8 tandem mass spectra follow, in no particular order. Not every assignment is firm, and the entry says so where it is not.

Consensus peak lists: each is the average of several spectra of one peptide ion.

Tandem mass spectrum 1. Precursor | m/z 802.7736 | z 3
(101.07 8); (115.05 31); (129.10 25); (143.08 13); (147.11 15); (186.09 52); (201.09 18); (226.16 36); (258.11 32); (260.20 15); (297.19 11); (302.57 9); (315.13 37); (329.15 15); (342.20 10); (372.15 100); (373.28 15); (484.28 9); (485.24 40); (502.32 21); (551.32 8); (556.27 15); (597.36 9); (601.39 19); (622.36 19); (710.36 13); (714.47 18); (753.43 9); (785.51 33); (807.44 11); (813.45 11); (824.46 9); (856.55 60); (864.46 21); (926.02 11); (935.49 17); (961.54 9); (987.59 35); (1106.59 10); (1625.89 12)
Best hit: [Carbamyl]-AAEGIAPKPLDANQMAALVELLK (99%)
Marked peaks:
* 147.11 = y1
* 260.20 = y2
* 373.28 = y3
* 502.32 = y4
* 601.39 = y5
* 714.47 = y6
* 785.51 = y7
* 856.55 = y8
* 987.59 = y9
* 1625.89 = y15
* 813.45 = y15²⁺
* 926.02 = y17²⁺
* 961.54 = y18²⁺
* 115.05 = b1
* 186.09 = b2
* 315.13 = b3
* 372.15 = b4
* 485.24 = b5
* 556.27 = b6
* 1106.59 = b11
* 710.36 = b14²⁺
* 129.10 = y1-H2O
* 143.08 = internal AA
* 201.09 = internal AE
* 226.16 = internal PK
* 258.11 = internal AEG
* 297.19 = internal APK
* 342.20 = internal LVE
* 551.32 = internal PKPLD
* 622.36 = internal PKPLDA
* 101.07 = Imm-Q

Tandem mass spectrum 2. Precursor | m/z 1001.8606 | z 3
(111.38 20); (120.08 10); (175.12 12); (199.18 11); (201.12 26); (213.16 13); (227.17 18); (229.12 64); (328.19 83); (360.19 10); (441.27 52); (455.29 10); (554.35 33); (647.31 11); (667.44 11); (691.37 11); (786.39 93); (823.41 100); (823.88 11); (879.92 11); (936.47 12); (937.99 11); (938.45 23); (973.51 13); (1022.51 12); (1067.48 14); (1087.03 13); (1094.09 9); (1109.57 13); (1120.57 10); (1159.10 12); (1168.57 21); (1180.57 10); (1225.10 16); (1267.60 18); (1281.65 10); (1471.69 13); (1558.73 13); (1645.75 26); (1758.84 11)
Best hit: [Carbamyl]-FGVSAAAAVAVAAGPVEAAEEKTEFDVILK (60%)
Marked peaks:
* 937.99 = y17²⁺
* 973.51 = y18²⁺
* 1094.09 = y21²⁺
* 647.31 = b7
* 1168.57 = b14-H2O
* 120.08 = Imm-F

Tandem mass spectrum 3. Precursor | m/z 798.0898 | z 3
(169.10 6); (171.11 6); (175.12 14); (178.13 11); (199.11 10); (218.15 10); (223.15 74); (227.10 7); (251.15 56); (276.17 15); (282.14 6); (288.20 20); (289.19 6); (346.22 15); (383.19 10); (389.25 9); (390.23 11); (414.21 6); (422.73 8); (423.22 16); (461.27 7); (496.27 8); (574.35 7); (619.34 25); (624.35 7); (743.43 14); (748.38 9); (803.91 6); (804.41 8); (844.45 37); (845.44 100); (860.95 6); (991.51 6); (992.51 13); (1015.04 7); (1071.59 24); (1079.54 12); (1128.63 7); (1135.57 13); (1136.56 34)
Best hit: FKLPAWPTTTIGSF[Deamidated]PQTTEIR (99%)
Marked peaks:
* 175.12 = y1
* 288.20 = y2
* 619.34 = y5
* 844.45 = y7
* 422.73 = y7²⁺
* 992.51 = y8
* 1079.54 = y9
* 1136.56 = y10
* 276.17 = b2
* 389.25 = b3
* 743.43 = b6
* 414.21 = y7-NH3²⁺

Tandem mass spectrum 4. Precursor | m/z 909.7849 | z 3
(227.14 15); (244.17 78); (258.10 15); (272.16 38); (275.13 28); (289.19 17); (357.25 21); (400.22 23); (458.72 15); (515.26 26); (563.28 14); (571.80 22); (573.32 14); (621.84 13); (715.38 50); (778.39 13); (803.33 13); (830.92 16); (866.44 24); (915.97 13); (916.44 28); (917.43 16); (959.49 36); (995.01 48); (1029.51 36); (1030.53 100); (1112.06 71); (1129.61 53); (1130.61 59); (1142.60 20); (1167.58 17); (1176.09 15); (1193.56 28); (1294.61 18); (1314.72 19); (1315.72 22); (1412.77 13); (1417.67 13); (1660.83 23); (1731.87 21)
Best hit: SALQYAASVAGLM[Carbamidomethyl]ITTEC[Carbamidomethyl]MVTDLPK (90%)
Marked peaks:
* 244.17 = y2
* 357.25 = y3
* 573.32 = y5
* 1193.56 = y10
* 1294.61 = y11
* 272.16 = b3
* 400.22 = b4
* 563.28 = b5
* 227.14 = y2-NH3
* 959.49 = y17-H2O²⁺

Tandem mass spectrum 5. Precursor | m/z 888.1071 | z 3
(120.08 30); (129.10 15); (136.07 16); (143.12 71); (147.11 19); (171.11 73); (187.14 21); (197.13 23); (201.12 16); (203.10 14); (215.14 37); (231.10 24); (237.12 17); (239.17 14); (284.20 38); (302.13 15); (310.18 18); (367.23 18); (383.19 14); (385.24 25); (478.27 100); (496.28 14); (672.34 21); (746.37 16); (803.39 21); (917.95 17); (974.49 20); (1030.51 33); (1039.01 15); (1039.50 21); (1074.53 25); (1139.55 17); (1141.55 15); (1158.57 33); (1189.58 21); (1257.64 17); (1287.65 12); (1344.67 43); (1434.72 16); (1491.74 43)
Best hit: GLLTEAELDDIFSVQNLM[Oxidation]H[Acetyl]PAYK (90%)
Marked peaks:
* 147.11 = y1
* 310.18 = y2
* 478.27 = y4
* 1039.50 = y17²⁺
* 1139.55 = y19²⁺
* 171.11 = b2
* 284.20 = b3
* 385.24 = b4
* 1141.55 = b20²⁺
* 129.10 = y1-H2O
* 367.23 = b4-H2O
* 496.28 = b5-H2O
* 143.12 = a2
* 187.14 = internal LT-CO
* 197.13 = internal LT-H2O
* 203.10 = internal TE-CO
* 215.14 = internal LT
* 231.10 = internal TE
* 302.13 = internal TEA
* 120.08 = Imm-F
* 136.07 = Imm-Y

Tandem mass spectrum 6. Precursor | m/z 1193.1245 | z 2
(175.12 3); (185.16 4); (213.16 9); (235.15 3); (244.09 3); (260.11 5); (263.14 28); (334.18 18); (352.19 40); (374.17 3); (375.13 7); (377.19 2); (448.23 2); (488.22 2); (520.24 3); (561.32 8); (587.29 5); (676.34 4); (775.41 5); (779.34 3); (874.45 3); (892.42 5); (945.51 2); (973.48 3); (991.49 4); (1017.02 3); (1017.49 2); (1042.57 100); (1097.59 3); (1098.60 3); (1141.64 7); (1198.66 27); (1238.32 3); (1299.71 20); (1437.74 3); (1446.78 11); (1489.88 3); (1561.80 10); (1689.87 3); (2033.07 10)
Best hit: [Formyl]-PARVLMQDFTGVPAVVDLAAMR (99%)
Marked peaks:
* 175.12 = y1
* 377.19 = y3
* 448.23 = y4
* 561.32 = y5
* 676.34 = y6
* 775.41 = y7
* 945.51 = y9
* 1042.57 = y10
* 1141.64 = y11
* 1198.66 = y12
* 1299.71 = y13
* 1446.78 = y14
* 1561.80 = y15
* 1689.87 = y16
* 2033.07 = y19
* 185.16 = internal VL-CO
* 213.16 = internal VL
* 244.09 = internal QD
* 260.11 = internal MQ
* 375.13 = internal MQD
* 488.22 = internal LMQD

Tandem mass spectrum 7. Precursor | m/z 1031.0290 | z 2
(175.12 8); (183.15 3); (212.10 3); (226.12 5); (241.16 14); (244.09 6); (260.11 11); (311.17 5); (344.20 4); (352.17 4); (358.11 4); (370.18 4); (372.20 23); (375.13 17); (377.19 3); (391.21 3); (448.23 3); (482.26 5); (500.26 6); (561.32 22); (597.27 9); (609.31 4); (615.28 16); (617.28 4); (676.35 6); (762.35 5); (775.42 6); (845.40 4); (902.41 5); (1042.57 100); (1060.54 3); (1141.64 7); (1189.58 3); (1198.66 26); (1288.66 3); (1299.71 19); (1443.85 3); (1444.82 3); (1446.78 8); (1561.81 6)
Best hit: [Formyl]-VLMQDFTGVPAVVDLAAMR (99%)
Marked peaks:
* 175.12 = y1
* 377.19 = y3
* 448.23 = y4
* 561.32 = y5
* 676.35 = y6
* 775.42 = y7
* 1042.57 = y10
* 1141.64 = y11
* 1198.66 = y12
* 1299.71 = y13
* 1446.78 = y14
* 1561.81 = y15
* 241.16 = b2
* 372.20 = b3
* 500.26 = b4
* 615.28 = b5
* 762.35 = b6
* 597.27 = b5-H2O
* 902.41 = b8-H2O
* 344.20 = a3
* 244.09 = internal QD
* 260.11 = internal MQ
* 375.13 = internal MQD
* 482.26 = internal PAVVD

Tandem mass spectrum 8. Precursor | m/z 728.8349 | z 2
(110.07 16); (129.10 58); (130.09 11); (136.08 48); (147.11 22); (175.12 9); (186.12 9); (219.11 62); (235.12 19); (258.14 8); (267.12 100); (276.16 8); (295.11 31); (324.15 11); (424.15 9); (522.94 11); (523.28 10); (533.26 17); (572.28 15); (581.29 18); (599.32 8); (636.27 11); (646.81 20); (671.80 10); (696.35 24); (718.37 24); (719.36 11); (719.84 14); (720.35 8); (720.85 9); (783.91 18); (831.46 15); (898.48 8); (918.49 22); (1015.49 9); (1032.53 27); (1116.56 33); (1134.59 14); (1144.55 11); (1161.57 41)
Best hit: YMENSLK[Carboxymethyl]EQEK (99%)
Marked peaks:
* 147.11 = y1
* 276.16 = y2
* 533.26 = y4
* 719.36 = y5
* 295.11 = b2
* 424.15 = b3
* 129.10 = y1-H2O
* 130.09 = y1-NH3
* 258.14 = y2-H2O
* 1144.55 = y9-H2O
* 267.12 = a2
* 719.84 = prec-H2O²⁺
* 136.08 = Imm-Y
* 720.35 = prec-H2O²⁺+i
* 720.85 = prec-H2O²⁺+2i

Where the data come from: Sample source (organism): Escherichia coli. Fragmentation = HCD.